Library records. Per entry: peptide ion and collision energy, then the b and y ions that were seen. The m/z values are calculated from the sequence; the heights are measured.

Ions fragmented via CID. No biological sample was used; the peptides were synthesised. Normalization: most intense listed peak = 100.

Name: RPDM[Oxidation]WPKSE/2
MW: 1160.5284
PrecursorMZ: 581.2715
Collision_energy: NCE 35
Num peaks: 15
235.092 7 y2
254.161 57 b2
323.663 3 y5^2
351.655 12 b5^2
369.188 47 b3
400.181 13 b6^2
460.240 47 y4
464.229 21 b7^2
507.745 34 b8^2
516.224 38 b4
702.303 100 b5
793.355 31 y6
799.356 3 b6
908.382 15 y7
927.451 28 b7

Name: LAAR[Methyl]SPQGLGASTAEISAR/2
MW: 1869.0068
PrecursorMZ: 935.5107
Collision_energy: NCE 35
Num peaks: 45
333.188 8 y3
426.282 14 b4
446.272 55 y4
454.769 2 b9^2
483.280 7 b10^2
513.314 17 b5
518.799 4 b11^2
538.291 2 y11^2
562.315 2 b12^2
575.315 7 y5
610.367 1 b6
612.838 1 b13^2
630.831 6 y13^2
646.352 8 y6
648.357 3 b14^2
679.357 18 y14^2
712.878 9 b15^2
722.873 6 y15^2
738.426 14 b7
747.400 14 y7
769.420 2 b16^2
795.447 8 b8
807.932 11 y16^2
812.936 3 b17^2
834.432 24 y8
843.450 11 y17^2
848.455 3 b18^2
878.969 4 y18^2
905.469 22 y9
908.531 28 b9
962.490 52 y10
965.553 8 b10
1036.590 15 b11
1075.574 15 y11
1123.622 9 b12
1132.596 33 y12
1224.670 9 b13
1260.654 10 y13
1295.707 12 b14
1357.707 100 y14
1424.749 74 b15
1444.739 61 y15
1537.833 13 b16
1624.865 4 b17
1695.902 20 b18

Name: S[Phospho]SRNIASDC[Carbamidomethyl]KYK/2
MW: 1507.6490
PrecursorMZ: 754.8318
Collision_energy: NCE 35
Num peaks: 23
310.176 8 y2
355.155 1 b6^2
400.684 1 y6^2
411.139 4 b3
438.271 1 y3
525.182 4 b4
549.766 2 y9^2
598.302 94 y4
600.247 5 b10^2
627.817 11 y10^2
638.266 8 b5
671.333 100 y11^2
681.779 22 b11^2
709.303 12 b6
713.329 7 y5
796.335 2 b7
800.361 6 y6
871.398 8 y7
911.362 28 b8
984.482 4 y8
1071.392 6 b9
1098.525 14 y9
1199.487 6 b10

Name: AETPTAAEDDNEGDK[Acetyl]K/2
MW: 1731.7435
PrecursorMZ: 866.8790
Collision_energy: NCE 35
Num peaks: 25
302.135 1 b3
317.218 7 y2
481.707 2 y8^2
489.267 5 y4
571.272 7 b6
618.309 2 y5
642.309 5 b7
716.315 100 y13^2
732.352 9 y6
766.839 51 y14^2
771.352 5 b8
831.360 2 y15^2
847.379 8 y7
886.379 2 b9
962.406 16 y8
1001.406 4 b10
1091.449 21 y9
1115.449 3 b11
1162.486 28 y10
1233.523 9 y11
1244.491 3 b12
1334.571 3 y12
1416.540 6 b14
1431.623 6 y13
1586.645 3 b15

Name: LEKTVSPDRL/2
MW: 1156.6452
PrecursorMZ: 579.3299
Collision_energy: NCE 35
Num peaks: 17
243.134 5 b2
288.203 13 y2
329.692 2 b6^2
371.229 13 b3
403.230 2 y3
458.267 100 y8^2
472.277 21 b4
500.283 31 y4
513.783 17 b9^2
522.788 18 y9^2
571.345 23 b5
587.315 54 y5
658.377 11 b6
686.383 52 y6
787.431 80 y7
870.457 8 b8
915.526 13 y8

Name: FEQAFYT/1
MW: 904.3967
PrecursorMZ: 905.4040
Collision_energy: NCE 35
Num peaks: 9
277.118 4 b2
405.177 8 b3
430.197 2 y3
476.214 9 b4
501.234 2 y4
623.282 46 b5
629.293 5 y5
758.336 7 y6
786.346 100 b6